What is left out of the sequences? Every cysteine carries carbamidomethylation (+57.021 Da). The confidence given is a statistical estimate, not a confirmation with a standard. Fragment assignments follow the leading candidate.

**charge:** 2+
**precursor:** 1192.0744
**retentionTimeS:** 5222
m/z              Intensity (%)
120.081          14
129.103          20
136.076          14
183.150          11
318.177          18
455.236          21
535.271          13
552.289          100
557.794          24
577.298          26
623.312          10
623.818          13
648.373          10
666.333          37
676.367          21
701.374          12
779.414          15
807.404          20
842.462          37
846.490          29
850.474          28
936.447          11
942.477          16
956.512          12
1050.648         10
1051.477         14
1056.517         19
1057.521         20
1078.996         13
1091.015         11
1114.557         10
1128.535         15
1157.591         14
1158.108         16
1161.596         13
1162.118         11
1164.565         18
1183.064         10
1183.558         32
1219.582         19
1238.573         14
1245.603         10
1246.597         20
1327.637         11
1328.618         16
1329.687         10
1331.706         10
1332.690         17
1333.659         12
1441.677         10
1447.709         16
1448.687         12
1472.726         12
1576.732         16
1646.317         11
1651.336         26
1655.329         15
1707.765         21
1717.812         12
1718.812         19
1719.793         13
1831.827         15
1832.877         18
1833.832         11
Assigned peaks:
- 318.177: y3 +NGK
- 455.236: y4 +H
- 552.289: y5 +P
- 666.333: y6 +N
- 779.414: y7 +I
- 942.477: y8 +Y
- 1056.517: y9 +N
- 1219.582: y10 +Y
- 1332.690: y11 +L
- 1447.709: y12 +D
- 1576.732: y13 +E
- 1707.765: y14 +M
- 577.298: b5
- 676.367: b6 +V
- 807.404: b7 +M
- 936.447: b8 +E
- 1051.477: b9 +D
- 1164.565: b10 +L
- 1327.637: b11 +Y
- 1441.677: b12 +N
- 1717.812: b14 +YI
- 1831.827: b15 +N
- 129.103: y1-H2O
- 535.271: y5-NH3
- 648.373: a6
- 1183.064: parent-H2O(2+)
- 1183.558: parent-NH3(2+)
- 120.081: F immonium
- 136.076: Y immonium
- 1057.521: y9 13C
- 1718.812: b14 13C
First choice: KVFSDVMEDLYNYINPHNGK (high, 99%)
Modified residues: none | Chemical formula: C107H159N27O33S | Theoretical neutral mass: 2382.1314 Da | Precursor error: +1.2 ppm | Matched intensity: 56% | Bond coverage: 13 of 19 | Protein match: Ribonucleoside-diphosphate reductase large subunit (RRM1, P23921) | Protein's organism: Homo sapiens | Order not shown by the fragments: K1-D5, N18-K20

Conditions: Taxon: Homo sapiens. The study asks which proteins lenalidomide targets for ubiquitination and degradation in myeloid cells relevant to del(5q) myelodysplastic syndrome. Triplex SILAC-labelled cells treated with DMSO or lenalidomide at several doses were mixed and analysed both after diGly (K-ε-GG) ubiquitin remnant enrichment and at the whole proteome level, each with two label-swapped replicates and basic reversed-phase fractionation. Sample details: extract: whole proteome; method: triplex SILAC (light/medium/heavy), basic reversed-phase fractionation, Q Exactive; silac mix: light DMSO, medium lenalidomide 1 uM, heavy lenalidomide 10 uM; fraction: 08. The protease here was trypsin. Which fragmentation method? HCD.